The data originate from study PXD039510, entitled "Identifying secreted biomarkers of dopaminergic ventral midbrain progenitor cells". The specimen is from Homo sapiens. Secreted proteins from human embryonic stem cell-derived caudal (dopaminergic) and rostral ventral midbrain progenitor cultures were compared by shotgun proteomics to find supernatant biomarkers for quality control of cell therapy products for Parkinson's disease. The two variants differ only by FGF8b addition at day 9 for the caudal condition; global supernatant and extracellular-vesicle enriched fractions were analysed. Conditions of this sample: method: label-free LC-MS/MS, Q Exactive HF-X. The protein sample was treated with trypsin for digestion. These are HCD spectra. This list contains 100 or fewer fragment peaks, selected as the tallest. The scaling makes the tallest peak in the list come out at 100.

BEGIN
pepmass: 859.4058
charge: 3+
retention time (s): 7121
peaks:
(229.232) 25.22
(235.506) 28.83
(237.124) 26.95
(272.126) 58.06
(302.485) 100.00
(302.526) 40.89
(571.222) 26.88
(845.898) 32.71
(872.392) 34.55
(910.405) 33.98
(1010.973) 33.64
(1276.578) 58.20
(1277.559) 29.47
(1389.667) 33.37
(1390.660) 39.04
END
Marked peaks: y11 at 1276.578; b3 at 272.126; y12 13C at 1390.660; y16++ at 910.405; y12 at 1389.667; y15++ at 845.898
Peptide call: DGVADVSIEDSVISLSGDHC[Cysteinyl]IIGR (speculative, 35%); or none of these (fair, 65%)
Observed mass: 2575.196 Da